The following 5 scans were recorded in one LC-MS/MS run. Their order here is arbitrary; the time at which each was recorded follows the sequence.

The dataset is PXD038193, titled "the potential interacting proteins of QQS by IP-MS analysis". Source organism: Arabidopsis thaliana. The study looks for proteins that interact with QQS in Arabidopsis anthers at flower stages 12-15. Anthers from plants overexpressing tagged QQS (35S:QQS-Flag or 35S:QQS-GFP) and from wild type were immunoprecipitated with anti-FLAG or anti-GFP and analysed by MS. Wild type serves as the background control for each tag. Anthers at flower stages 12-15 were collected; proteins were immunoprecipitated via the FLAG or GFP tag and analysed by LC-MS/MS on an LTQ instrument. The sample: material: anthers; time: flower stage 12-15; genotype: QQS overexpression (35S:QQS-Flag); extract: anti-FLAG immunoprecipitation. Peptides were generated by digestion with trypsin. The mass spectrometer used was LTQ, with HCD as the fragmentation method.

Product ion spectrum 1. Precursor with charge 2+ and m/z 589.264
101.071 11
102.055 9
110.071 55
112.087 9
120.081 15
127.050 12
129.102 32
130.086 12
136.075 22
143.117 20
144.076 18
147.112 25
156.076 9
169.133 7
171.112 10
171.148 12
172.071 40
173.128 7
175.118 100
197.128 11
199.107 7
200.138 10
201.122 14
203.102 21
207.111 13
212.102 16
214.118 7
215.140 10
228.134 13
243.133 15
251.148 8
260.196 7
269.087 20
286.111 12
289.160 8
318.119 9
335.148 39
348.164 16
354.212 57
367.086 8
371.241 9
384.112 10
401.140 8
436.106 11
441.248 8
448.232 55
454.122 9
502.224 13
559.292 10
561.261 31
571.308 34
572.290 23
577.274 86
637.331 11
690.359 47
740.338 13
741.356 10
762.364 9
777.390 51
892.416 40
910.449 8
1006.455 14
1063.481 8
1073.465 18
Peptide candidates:
1. NGNDSLEIC[Carbamidomethyl]R	90%
Assignments:
* 175.118 = y1
* 335.148 = y2
* 448.232 = y3
* 577.274 = y4
* 690.359 = y5
* 777.390 = y6
* 892.416 = y7
* 1006.455 = y8
* 1063.481 = y9
* 172.071 = b2
* 286.111 = b3
* 401.140 = b4
* 318.119 = y2-NH3
* 269.087 = b3-NH3
* 384.112 = b4-NH3
* 144.076 = a2
* 173.128 = int SL-CO
* 201.122 = int SL
* 215.140 = int LE-CO
* 243.133 = int LE
* 102.055 = imm. E
* 112.087 = imm. R-NH3
Eluted at 16.0 min

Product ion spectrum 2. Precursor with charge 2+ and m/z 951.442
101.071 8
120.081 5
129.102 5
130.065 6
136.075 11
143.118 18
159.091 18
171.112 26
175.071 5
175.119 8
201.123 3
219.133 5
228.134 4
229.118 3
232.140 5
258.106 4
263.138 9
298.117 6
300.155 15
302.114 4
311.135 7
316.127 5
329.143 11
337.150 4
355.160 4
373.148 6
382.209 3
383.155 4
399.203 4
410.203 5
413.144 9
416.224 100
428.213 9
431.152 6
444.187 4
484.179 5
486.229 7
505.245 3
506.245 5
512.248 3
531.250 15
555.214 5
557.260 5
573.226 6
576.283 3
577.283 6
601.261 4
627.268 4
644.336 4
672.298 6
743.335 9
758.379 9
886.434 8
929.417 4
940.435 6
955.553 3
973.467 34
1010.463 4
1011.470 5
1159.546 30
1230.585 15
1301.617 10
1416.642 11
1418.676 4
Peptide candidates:
1. AVEWDAAWSQNLDPSGR	99%
Assignments:
* 175.119 = y1
* 232.140 = y2
* 416.224 = y4
* 531.250 = y5
* 644.336 = y6
* 758.379 = y7
* 886.434 = y8
* 973.467 = y9
* 1159.546 = y10
* 1230.585 = y11
* 1301.617 = y12
* 1416.642 = y13
* 171.112 = b2
* 300.155 = b3
* 486.229 = b4
* 601.261 = b5
* 672.298 = b6
* 743.335 = b7
* 929.417 = b8
* 143.118 = a2
* 201.123 = int VE-CO
* 228.134 = int NL
* 229.118 = int VE
* 258.106 = int DAA
* 298.117 = int EW-H2O
* 302.114 = int WD
* 316.127 = int EW
* 373.148 = int WDA
* 413.144 = int EWD-H2O
* 431.152 = int EWD
* 444.187 = int WDAA
* 101.071 = imm. Q
* 159.091 = imm. W
Eluted at 47.1 min

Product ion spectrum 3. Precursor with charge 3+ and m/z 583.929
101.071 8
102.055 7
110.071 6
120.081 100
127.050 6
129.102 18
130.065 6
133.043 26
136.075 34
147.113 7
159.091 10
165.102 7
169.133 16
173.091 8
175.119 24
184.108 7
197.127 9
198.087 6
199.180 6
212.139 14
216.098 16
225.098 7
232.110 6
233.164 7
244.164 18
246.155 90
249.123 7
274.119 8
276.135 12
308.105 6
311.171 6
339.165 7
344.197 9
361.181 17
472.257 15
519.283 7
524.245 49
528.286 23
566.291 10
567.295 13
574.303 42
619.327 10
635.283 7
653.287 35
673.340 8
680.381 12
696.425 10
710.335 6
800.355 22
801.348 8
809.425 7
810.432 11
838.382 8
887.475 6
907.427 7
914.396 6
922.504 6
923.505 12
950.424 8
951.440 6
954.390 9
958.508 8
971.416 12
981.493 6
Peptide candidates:
1. M[Oxidation]KPVFC[Carbamidomethyl]GNFEYDAR	99%
Assignments:
* 175.119 = y1
* 246.155 = y2
* 361.181 = y3
* 524.245 = y4
* 653.287 = y5
* 800.355 = y6
* 914.396 = y7
* 971.416 = y8
* 276.135 = b2
* 472.257 = b4
* 619.327 = b5
* 950.424 = b8
* 635.283 = y5-H2O
* 954.390 = y8-NH3
* 212.139 = b2-CH4SO
* 169.133 = int PV-CO
* 197.127 = int PV
* 308.105 = int FC[Carbamidomethyl]
* 344.197 = int PVF
* 102.055 = imm. E
* 120.081 = imm. F
* 133.043 = imm. C(cam)
* 136.075 = imm. Y
Eluted at 29.8 min

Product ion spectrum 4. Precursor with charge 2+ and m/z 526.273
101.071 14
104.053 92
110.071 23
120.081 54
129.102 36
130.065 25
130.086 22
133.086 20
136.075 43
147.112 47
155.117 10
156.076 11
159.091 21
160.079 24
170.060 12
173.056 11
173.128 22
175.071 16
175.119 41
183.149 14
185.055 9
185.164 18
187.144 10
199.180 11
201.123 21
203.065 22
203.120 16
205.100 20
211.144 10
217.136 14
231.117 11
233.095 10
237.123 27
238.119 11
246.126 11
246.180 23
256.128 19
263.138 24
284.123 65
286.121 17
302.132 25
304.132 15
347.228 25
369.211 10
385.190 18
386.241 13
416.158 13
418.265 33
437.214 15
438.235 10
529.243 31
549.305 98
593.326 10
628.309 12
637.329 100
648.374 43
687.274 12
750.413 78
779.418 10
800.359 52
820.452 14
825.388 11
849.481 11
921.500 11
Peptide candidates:
1. DSVISLFDR	99%
Assignments:
* 175.119 = y1
* 437.214 = y3
* 637.329 = y5
* 750.413 = y6
* 849.481 = y7
* 203.065 = b2
* 302.132 = b3
* 185.055 = b2-H2O
* 284.123 = b3-H2O
* 175.071 = a2
* 120.081 = imm. F
Probable co-eluting peptide: LPSAC[Carbamidomethyl]VGDMVMATVK [z=3] - y1 147.112, b2 211.144, y2 246.180, y3 347.228, b4 369.211, y4 418.265, b5 529.243, y5 549.305, b6 628.309, y6 648.374, y7 779.418, b8 800.359
Eluted at 46.7 min

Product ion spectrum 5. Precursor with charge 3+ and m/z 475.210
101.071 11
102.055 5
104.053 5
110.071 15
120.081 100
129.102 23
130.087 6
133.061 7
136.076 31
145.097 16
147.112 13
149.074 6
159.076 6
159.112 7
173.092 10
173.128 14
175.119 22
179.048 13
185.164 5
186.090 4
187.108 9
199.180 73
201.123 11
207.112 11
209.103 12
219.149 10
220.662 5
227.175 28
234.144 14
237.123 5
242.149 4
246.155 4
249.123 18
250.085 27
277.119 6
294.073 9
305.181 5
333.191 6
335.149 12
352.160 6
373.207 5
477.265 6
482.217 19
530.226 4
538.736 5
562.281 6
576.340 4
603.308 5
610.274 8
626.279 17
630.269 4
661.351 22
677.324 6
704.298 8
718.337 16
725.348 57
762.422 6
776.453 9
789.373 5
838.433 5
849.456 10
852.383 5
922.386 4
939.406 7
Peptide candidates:
1. FEAHSNQQFC[Carbamidomethyl]R	99%
Assignments:
* 175.119 = y1
* 335.149 = y2
* 482.217 = y3
* 610.274 = y4
* 852.383 = y6
* 939.406 = y7
* 538.736 = y8²⁺
* 277.119 = b2
* 922.386 = y7-NH3
* 530.226 = y8-NH3²⁺
* 630.269 = y10-NH3²⁺
* 249.123 = a2
* 101.071 = imm. Q
* 102.055 = imm. E
* 110.071 = imm. H
* 120.081 = imm. F
Eluted at 10.8 min